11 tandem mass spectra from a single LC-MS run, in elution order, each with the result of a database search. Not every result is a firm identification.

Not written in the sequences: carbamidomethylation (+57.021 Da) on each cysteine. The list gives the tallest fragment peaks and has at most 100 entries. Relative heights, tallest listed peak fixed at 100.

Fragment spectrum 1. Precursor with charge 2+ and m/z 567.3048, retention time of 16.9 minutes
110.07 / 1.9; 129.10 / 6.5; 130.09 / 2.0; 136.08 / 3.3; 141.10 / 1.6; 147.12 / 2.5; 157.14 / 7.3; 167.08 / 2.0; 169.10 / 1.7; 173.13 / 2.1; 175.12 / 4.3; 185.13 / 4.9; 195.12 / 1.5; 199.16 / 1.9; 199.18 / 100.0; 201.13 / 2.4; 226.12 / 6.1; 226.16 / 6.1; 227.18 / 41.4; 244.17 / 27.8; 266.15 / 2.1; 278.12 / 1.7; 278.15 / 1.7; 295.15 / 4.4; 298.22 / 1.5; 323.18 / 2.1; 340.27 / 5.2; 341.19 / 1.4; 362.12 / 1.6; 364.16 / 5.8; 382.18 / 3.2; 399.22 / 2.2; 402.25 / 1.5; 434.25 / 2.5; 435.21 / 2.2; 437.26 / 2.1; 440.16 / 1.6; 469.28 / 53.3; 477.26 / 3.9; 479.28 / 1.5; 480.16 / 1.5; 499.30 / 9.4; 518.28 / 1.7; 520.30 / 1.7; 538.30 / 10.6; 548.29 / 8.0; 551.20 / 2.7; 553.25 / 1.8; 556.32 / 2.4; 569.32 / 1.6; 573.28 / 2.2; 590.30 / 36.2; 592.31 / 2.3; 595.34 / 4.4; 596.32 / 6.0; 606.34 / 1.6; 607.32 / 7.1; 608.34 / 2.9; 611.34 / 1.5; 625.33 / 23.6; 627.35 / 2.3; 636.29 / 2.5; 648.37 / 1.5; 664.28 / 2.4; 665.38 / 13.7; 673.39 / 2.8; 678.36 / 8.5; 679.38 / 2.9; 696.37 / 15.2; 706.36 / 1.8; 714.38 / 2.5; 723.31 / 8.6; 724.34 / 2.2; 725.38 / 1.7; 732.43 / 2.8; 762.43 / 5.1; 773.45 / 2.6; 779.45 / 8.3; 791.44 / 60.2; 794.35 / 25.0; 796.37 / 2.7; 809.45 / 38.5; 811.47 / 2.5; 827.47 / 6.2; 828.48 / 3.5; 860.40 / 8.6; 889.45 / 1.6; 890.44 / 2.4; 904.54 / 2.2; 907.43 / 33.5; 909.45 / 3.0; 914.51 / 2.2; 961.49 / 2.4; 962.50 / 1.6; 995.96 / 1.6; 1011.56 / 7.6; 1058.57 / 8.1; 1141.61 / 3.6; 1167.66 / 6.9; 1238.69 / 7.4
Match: LILASS(+79.97)PQPK
Est. probability: 65%
Competing matches: LILAS(+79.97)SPQPK (confidence 30%)
The peaks do not settle the modification site.
Neutral mass: 1132.595 Da
Peak labels for the first candidate:
244.17  y2
469.28  y4
723.31  y6
794.35  y7
907.43  y8
227.18  b2
890.44  b8
129.10  y1-H2O
130.09  y1-NH3
538.30  y5-H3PO4
625.33  y6-H3PO4
696.37  y7-H3PO4
809.45  y8-H3PO4
199.18  a2
226.12  int(PQ)
298.22  int(ILA)

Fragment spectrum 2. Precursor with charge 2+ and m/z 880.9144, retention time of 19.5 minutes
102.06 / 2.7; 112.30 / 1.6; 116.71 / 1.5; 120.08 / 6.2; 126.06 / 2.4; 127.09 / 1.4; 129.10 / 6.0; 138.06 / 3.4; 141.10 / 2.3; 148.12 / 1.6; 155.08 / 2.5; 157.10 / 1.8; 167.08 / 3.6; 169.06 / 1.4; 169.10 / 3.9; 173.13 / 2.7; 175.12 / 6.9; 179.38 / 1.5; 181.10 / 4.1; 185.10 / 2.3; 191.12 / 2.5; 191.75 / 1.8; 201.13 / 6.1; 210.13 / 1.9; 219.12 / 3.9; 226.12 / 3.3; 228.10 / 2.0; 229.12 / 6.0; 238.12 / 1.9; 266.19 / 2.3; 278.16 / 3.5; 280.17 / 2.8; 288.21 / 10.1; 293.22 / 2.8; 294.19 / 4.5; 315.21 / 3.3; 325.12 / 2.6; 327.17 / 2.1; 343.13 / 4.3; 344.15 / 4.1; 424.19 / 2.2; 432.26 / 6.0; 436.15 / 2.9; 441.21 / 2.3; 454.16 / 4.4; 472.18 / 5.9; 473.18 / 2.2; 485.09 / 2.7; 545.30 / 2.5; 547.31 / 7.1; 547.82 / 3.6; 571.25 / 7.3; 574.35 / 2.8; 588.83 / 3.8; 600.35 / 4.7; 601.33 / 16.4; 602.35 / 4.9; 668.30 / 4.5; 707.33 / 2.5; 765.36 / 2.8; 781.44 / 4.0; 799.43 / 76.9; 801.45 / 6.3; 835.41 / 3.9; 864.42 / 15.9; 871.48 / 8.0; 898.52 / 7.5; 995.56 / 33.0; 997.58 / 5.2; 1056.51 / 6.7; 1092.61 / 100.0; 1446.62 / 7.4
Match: VEDSGT(+79.97)PPVPTPSEIR
Est. probability: 60%
Competing matches: VEDS(+79.97)GTPPVPTPSEIR (confidence 30%)
The peaks do not settle the modification site.
Neutral mass: 1759.814 Da
Peak labels for the first candidate:
175.12  y1
288.21  y2
601.33  y5
799.43  y7
898.52  y8
995.56  y9
1092.61  y10
229.12  b2
344.15  b3
781.44  y7-H2O
668.30  b7-H3PO4
765.36  b8-H3PO4
864.42  b9-H3PO4
201.13  a2
157.10  int(PS-CO)
185.10  int(PS)
102.06  imm E

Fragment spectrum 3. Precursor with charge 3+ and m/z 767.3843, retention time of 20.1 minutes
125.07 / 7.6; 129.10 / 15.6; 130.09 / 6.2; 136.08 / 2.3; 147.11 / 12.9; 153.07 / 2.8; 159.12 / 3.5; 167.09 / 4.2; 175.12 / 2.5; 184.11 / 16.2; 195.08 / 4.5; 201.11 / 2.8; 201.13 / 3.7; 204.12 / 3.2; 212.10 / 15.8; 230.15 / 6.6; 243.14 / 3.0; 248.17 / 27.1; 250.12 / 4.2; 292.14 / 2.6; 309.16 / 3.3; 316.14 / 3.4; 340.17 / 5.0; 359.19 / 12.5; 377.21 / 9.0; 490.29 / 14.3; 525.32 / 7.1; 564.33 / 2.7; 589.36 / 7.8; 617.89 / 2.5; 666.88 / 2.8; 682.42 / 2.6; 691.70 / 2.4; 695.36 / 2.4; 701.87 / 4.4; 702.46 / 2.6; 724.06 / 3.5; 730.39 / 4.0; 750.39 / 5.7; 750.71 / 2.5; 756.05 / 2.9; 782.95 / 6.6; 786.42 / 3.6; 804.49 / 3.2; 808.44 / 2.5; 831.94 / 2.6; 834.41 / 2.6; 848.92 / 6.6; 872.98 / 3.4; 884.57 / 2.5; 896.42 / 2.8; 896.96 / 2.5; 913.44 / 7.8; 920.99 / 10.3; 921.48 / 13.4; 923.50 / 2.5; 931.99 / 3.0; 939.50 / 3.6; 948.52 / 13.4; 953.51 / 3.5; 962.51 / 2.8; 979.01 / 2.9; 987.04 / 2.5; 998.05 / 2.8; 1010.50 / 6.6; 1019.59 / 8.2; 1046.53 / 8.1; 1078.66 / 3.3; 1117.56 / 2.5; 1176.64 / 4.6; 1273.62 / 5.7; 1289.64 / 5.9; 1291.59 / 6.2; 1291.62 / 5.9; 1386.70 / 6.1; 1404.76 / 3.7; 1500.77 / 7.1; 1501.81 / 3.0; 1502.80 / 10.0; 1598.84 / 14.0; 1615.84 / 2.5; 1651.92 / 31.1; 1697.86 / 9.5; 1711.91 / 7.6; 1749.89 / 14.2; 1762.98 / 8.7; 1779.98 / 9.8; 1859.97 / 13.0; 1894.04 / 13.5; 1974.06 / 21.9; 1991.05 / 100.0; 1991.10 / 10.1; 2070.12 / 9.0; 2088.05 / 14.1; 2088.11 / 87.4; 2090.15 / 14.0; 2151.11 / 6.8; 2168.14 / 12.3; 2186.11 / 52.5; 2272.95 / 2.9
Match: NPPNQSSNERPPS(+79.97)LLVIETK
Est. probability: 99%
Chemical formula: C95H159N28O36P
Theoretical neutral mass: 2299.1209 Da
Bond coverage: 12 of 19
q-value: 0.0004
Neutral mass: 2299.131 Da
Residues the ladder does not order: N4-Q5, S7-E9, P11-L15
Peak labels:
147.11  y1
248.17  y2
377.21  y3
490.29  y4
589.36  y5
1176.64  y10
666.88  y11^2+
831.94  y14^2+
1749.89  y15
2186.11  y19
212.10  b2
309.16  b3
129.10  y1-H2O
130.09  y1-NH3
230.15  y2-H2O
359.19  y3-H2O
1078.66  y10-H3PO4
617.89  y11-H3PO4^2+
782.95  y14-H3PO4^2+
1651.92  y15-H3PO4
1779.98  y16-H3PO4
1991.05  y18-H3PO4
2088.11  y19-H3PO4
195.08  b2-NH3
292.14  b3-NH3
184.11  a2
243.14  int(IE)

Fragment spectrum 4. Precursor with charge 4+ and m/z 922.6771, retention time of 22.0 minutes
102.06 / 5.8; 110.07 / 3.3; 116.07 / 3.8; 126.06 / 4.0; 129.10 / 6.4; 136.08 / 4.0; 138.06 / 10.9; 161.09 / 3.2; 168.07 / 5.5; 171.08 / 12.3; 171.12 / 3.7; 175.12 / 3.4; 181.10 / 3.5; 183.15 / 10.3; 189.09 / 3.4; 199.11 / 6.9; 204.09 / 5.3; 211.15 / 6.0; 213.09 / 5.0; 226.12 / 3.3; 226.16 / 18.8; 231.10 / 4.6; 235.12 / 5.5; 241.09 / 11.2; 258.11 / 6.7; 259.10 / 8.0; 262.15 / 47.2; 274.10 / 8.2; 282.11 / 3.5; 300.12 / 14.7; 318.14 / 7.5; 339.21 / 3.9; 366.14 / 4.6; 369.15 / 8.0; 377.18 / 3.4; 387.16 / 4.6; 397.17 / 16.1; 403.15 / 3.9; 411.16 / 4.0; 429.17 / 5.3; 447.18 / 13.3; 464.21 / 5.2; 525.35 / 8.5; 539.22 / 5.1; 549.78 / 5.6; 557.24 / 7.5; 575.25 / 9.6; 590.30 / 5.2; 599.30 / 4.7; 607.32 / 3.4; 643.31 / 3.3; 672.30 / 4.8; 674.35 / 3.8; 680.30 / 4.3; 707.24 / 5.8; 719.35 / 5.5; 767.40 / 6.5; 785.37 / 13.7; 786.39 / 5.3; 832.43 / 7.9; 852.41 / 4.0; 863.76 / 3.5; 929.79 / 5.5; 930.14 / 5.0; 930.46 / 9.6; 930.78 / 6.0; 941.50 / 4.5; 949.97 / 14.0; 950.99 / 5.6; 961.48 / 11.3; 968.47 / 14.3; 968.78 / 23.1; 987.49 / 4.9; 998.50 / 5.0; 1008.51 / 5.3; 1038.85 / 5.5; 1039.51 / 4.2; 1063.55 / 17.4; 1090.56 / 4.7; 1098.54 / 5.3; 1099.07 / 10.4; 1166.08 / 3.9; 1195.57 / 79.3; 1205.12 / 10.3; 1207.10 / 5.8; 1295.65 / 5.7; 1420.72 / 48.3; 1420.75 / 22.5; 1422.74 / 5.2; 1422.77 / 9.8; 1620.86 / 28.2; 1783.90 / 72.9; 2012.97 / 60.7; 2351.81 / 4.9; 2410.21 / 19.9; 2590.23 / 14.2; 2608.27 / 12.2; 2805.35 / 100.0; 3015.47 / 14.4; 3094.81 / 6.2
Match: STEEQPLPTES(+79.97)PDALNDYSLPKPHEIENVDSR
Est. probability: 90%
Competing matches: STEEQPLPT(+79.97)ESPDALNDYSLPKPHEIENVDSR (confidence 10%)
The peaks do not settle the modification site.
Chemical formula: C154H240N41O62P
Theoretical neutral mass: 3686.6625 Da
Bond coverage: 24 of 31
Neutral mass: 3686.679 Da
Residues the ladder does not order: S1-T2, P8-S11, P12-D13, P21-K22, N28-V29
Peak labels for the first candidate:
175.12  y1
262.15  y2
377.18  y3
590.30  y5
719.35  y6
832.43  y7
961.48  y8
1098.54  y9
549.78  y9^2+
1195.57  y10
1420.72  y12
767.40  y13^2+
1620.86  y14
1783.90  y15
949.97  y16^2+
2012.97  y17
1063.55  y18^2+
1099.07  y19^2+
1205.12  y21^2+
968.47  y25^3+
189.09  b2
318.14  b3
447.18  b4
575.25  b5
672.30  b6
785.37  b7
2590.23  b23
998.50  y17-NH3^2+
1090.56  y19-NH3^2+
2805.35  y25-H3PO4
3015.47  y27-H3PO4
171.08  b2-H2O
300.12  b3-H2O
429.17  b4-H2O
557.24  b5-H2O
161.09  a2
171.12  int(PT-CO)
181.10  int(PT-H2O)
183.15  int(PL-CO)
199.11  int(PT)
211.15  int(PL)
213.09  int(PD)
226.12  int(QP)
226.16  int(PK)
235.12  int(PH)
241.09  int(EE-H2O)
258.11  int(EQ)
259.10  int(EE)
387.16  int(EEQ)
707.24  int(PTES(+79.97)PD)
102.06  imm E
110.07  imm H
136.08  imm Y

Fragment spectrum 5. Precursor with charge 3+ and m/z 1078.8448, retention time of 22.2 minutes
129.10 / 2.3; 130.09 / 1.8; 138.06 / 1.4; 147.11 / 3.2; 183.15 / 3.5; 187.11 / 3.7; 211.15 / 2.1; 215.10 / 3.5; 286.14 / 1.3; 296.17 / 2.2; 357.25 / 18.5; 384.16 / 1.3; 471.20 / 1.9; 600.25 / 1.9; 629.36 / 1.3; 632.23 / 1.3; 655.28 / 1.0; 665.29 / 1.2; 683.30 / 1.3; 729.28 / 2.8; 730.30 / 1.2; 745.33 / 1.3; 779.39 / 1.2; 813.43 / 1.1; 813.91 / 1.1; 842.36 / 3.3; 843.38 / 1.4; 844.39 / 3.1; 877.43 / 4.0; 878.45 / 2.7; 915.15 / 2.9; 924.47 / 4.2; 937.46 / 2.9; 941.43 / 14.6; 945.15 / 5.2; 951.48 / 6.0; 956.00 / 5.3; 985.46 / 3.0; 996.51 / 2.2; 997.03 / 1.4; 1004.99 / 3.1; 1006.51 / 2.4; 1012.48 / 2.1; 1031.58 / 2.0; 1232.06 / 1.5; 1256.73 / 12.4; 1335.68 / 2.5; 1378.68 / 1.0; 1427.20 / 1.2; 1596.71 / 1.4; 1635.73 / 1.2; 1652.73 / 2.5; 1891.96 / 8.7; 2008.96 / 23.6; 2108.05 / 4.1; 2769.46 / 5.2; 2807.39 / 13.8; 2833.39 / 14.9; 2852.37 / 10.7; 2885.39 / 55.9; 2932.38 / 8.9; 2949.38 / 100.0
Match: DVAPPM(+15.99)EEEIVPGNDTTS(+79.97)PKETETTLPIK
Est. probability: 65%
Competing matches: DVAPPM(+15.99)EEEIVPGNDT(+79.97)TSPKETETTLPIK (confidence 10%); DVAPPM(+15.99)EEEIVPGNDTT(+79.97)SPKETETTLPIK (confidence 10%)
The peaks do not settle the modification site.
Neutral mass: 3233.513 Da
Peak labels for the first candidate:
147.11  y1
357.25  y3
1031.58  y9
1256.73  y11
813.43  y14^2+
2008.96  y18
1004.99  y18^2+
2108.05  y19
2852.37  y25
2949.38  y26
215.10  b2
286.14  b3
129.10  y1-H2O
130.09  y1-NH3
956.00  y18-H3PO4^2+
2885.39  y26-CH4SO
2932.38  y26-NH3
187.11  a2
183.15  int(LP-CO)
211.15  int(LP)
632.23  int(PM(+15.99)EEE)

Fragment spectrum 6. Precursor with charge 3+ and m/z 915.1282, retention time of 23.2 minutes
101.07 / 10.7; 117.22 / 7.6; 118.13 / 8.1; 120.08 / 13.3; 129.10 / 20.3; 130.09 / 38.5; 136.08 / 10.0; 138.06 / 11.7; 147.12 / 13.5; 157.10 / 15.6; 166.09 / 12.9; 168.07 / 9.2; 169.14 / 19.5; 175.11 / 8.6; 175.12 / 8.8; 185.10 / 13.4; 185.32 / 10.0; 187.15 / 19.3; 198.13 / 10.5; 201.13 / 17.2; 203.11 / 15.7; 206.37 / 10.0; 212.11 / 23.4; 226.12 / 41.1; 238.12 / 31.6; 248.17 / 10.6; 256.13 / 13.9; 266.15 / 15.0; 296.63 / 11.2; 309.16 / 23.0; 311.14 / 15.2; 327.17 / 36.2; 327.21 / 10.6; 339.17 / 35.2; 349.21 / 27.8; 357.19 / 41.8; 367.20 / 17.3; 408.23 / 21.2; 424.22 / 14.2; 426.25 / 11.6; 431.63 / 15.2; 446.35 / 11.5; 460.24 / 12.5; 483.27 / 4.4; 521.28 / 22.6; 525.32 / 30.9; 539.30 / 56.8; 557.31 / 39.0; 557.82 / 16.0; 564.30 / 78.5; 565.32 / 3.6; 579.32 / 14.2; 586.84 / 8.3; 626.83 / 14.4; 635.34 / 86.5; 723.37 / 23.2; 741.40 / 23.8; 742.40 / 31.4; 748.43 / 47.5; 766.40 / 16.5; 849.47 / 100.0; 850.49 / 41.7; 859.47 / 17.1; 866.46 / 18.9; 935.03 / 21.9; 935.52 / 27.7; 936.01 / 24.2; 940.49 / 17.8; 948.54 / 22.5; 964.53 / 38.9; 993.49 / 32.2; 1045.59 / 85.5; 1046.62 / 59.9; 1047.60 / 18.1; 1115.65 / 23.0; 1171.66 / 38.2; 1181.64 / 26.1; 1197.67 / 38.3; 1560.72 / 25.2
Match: TTPSATSLPQTVVM(+15.99)TS(+79.97)PVTLASQTTK
Est. probability: 65%
Competing matches: TTPSATS(+79.97)LPQTVVM(+15.99)TSPVTLASQTTK (confidence 10%)
The peaks do not settle the modification site.
Neutral mass: 2742.363 Da
Peak labels for the first candidate:
147.12  y1
248.17  y2
349.21  y3
175.11  y3^2+
564.30  y5
635.34  y6
748.43  y7
849.47  y8
948.54  y9
1045.59  y10
203.11  b2
129.10  y1-H2O
130.09  y1-NH3
460.24  y4-NH3
309.16  y6-H2O^2+
557.82  y11-H3PO4^2+
185.10  b2-H2O
256.13  int(PSA)
101.07  imm Q

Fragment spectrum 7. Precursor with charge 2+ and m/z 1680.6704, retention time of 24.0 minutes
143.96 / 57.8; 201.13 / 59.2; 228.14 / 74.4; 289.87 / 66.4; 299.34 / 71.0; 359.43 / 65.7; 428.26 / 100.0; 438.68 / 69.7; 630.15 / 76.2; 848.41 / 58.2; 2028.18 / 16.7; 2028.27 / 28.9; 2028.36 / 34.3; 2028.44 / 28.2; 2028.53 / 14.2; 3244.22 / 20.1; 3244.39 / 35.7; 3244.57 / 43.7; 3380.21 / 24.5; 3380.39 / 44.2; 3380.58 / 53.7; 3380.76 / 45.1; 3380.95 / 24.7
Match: AKVEYREM(+15.99)DES(+79.97)LANLSEDEYYS(+79.97)EEER
Est. probability: 10%
Competing matches: AKVEYREM(+15.99)DESLANLS(+79.97)EDEYYS(+79.97)EEER (confidence 10%); AKVEYREM(+15.99)DES(+79.97)LANLS(+79.97)EDEYYSEEER (confidence 10%)
The peaks do not settle the modification site.
Neutral mass: 3359.326 Da
Peak labels for the first candidate:
428.26  b4

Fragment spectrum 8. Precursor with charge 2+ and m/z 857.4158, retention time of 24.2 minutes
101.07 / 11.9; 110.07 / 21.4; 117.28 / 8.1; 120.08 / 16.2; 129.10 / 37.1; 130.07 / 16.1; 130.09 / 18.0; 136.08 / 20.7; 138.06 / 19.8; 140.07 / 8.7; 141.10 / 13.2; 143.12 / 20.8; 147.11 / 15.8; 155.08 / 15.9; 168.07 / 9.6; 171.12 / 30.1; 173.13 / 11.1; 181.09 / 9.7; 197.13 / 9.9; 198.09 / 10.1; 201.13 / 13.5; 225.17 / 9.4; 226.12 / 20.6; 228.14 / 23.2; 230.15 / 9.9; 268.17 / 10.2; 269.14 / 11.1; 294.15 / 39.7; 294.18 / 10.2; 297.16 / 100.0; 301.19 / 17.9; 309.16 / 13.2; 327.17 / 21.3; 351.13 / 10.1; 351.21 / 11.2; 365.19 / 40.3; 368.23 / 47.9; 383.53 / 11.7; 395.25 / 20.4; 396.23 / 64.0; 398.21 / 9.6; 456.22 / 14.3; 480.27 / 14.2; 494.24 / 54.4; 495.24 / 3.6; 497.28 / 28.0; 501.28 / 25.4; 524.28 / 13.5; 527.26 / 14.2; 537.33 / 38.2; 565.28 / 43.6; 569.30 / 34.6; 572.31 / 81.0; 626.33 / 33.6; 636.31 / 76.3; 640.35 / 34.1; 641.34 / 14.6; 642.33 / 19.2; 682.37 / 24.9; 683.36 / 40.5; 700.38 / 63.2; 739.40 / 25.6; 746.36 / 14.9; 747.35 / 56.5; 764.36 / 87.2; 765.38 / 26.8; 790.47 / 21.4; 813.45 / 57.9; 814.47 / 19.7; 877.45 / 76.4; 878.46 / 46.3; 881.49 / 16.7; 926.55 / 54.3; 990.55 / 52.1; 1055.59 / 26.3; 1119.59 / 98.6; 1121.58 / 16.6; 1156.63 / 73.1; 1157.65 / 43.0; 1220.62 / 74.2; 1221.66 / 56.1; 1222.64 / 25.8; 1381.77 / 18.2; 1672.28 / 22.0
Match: VAGS(+79.97)VTELIQAAEAM(+15.99)K
Est. probability: 90%
Chemical formula: C69H121N18O28PS
Theoretical neutral mass: 1712.8056 Da
Bond coverage: 11 of 15
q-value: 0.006
Neutral mass: 1712.817 Da
Residues the ladder does not order: V1-A2, S4-V5, A11-E13
Peak labels:
147.11  y1
294.15  y2
365.19  y3
636.31  y6
764.36  y7
877.45  y8
990.55  y9
1119.59  y10
1220.62  y11
171.12  b2
228.14  b3
129.10  y1-H2O
130.09  y1-NH3
572.31  y6-CH4SO
746.36  y7-H2O
747.35  y7-NH3
813.45  y8-CH4SO
1156.63  y11-CH4SO
297.16  b4-H3PO4
396.23  b5-H3PO4
497.28  b6-H3PO4
739.40  b8-H3PO4
143.12  a2
101.07  imm Q

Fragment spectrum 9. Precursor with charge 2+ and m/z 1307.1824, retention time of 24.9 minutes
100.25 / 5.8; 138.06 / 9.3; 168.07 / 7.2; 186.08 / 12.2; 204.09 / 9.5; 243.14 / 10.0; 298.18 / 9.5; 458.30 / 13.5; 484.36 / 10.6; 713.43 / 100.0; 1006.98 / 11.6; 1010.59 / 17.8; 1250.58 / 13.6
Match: IEIPVTPTSQSVPSS(+79.97)PSIPGTPTLK
Est. probability: 30%
Competing matches: IEIPVTPTSQSVPS(+79.97)SPSIPGTPTLK (confidence 5%); IEIPVTPTSQS(+79.97)VPSSPSIPGTPTLK (confidence 5%); IEIPVT(+79.97)PTSQSVPSSPSIPGTPTLK (confidence 5%)
The peaks do not settle the modification site.
Neutral mass: 2612.350 Da
Peak labels for the first candidate:
458.30  y4
713.43  y7
1010.59  y10
243.14  b2

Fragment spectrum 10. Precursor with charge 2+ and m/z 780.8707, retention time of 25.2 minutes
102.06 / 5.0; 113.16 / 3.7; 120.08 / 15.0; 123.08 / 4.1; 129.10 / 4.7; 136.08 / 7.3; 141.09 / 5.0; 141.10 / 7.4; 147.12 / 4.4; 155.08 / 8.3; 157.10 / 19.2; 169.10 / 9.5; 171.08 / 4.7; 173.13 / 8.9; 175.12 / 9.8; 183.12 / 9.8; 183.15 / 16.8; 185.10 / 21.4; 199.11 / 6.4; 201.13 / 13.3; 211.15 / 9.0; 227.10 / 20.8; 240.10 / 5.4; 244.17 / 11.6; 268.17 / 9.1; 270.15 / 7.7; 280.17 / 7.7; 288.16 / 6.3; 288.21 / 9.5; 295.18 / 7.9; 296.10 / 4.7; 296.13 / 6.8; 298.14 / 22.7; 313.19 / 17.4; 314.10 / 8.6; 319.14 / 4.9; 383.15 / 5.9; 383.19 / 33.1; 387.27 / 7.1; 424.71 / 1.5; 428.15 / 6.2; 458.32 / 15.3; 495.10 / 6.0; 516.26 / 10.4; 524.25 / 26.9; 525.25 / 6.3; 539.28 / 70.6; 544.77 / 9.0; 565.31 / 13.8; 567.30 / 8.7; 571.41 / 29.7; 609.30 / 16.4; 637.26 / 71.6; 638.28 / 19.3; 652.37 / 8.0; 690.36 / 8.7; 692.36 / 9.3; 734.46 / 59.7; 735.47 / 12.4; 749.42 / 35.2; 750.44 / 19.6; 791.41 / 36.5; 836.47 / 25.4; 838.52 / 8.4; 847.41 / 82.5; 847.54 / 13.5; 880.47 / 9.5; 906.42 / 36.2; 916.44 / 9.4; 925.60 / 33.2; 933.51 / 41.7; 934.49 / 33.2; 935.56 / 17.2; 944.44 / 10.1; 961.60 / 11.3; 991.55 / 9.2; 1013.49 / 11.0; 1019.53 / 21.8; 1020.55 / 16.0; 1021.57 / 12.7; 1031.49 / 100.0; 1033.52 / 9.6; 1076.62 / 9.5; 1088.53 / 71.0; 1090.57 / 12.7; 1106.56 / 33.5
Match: TS(+79.97)SEDNLYLAVLR
Est. probability: 50%
Competing matches: TSS(+79.97)EDNLYLAVLR (confidence 20%); T(+79.97)SSEDNLYLAVLR (confidence 15%)
The peaks do not settle the modification site.
Neutral mass: 1559.727 Da
Peak labels for the first candidate:
175.12  y1
288.21  y2
387.27  y3
458.32  y4
571.41  y5
734.46  y6
847.54  y7
961.60  y8
1076.62  y9
171.08  b2-H3PO4
102.06  imm E
136.08  imm Y

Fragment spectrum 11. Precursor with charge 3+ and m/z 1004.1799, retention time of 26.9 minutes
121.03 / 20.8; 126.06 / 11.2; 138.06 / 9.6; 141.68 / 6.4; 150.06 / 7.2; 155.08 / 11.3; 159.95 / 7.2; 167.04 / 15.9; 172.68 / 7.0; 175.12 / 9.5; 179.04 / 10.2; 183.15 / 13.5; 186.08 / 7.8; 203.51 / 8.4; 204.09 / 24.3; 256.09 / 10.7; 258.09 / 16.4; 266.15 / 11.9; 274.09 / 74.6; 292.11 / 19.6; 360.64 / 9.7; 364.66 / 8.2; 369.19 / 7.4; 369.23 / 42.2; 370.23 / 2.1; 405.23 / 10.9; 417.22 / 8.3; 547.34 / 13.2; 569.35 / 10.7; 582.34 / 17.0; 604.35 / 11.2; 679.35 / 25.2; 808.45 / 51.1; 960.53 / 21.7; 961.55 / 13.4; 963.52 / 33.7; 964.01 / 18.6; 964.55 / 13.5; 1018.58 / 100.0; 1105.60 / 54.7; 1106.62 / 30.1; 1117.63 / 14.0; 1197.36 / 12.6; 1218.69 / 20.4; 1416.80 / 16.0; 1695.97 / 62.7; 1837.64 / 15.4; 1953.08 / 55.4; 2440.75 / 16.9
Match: GAVEGPPAPALPCPIS(+79.97)PTLSPLPEAAAPPR
Est. probability: 90%
Chemical formula: C132H213N34O42PS
Theoretical neutral mass: 3009.5035 Da
Bond coverage: 10 of 29
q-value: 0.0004
Neutral mass: 3009.518 Da
Residues the ladder does not order: G1-A8, P9-L11, P12-S16, P17-T18, P21-L22, P23-E24
Peak labels:
175.12  y1
369.23  y3
582.34  y6
808.45  y8
1018.58  y10
1105.60  y11
1218.69  y12
1416.80  y14
679.35  b8
960.53  b11
1695.97  y17-H3PO4
1117.63  y22-H3PO4^2+
266.15  int(PPA)

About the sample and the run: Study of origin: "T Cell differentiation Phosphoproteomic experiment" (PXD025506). The material is from Mus musculus. The study asks how T cell receptor, TGF-beta receptor and IL-6 receptor signals combine to shape early kinase signalling during regulatory T cell versus Th17 induction. D10.G4.1 mouse CD4+ T cells were left unactivated or stimulated for 10 min with combinations of CD3/CD28 beads, TGF-beta1 and IL-6 (four biological replicates), and phosphopeptides were quantified label-free. Cells lysed in SDS, S-trap digestion with trypsin, C18 desalting, Fe-NTA phosphopeptide enrichment on AssayMAP Bravo; nanoACQUITY C18 100-min gradient, Q Exactive positive mode DDA, PEAKS label-free quantitation. Conditions of this sample: strain: D10.G4.1 T cell line; material: CD4+ T cells; time: 10 min; medium: RPMI 1640 with 10% fetal bovine serum and IL-2; extract: Fe-NTA phosphopeptide enrichment of tryptic digest. Cleaved with trypsin. Source instrument: Q Exactive HF.